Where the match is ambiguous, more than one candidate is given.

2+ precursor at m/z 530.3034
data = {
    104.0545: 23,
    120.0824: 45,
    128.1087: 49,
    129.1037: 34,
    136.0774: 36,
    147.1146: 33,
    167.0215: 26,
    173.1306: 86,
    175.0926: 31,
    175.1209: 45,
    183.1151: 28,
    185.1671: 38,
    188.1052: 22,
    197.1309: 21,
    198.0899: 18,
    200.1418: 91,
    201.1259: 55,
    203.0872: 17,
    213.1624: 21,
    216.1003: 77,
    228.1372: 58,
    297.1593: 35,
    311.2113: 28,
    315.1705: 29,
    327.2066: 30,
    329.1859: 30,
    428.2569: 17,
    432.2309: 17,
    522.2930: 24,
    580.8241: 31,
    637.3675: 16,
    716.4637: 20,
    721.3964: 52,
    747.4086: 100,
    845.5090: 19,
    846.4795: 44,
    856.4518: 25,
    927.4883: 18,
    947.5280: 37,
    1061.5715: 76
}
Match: not identified
Precursor neutral mass: 1058.592 Da

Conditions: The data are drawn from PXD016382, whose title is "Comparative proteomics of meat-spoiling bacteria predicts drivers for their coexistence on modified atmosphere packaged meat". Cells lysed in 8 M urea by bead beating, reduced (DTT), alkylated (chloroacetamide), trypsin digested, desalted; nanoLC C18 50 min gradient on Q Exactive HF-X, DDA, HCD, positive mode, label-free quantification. Recorded for this sample: material: bacterial cells; medium: meat simulation medium; time: exponential growth phase. Digestion protease: trypsin. Tandem mass spectra were obtained on Q Exactive HF-X by means of HCD fragmentation.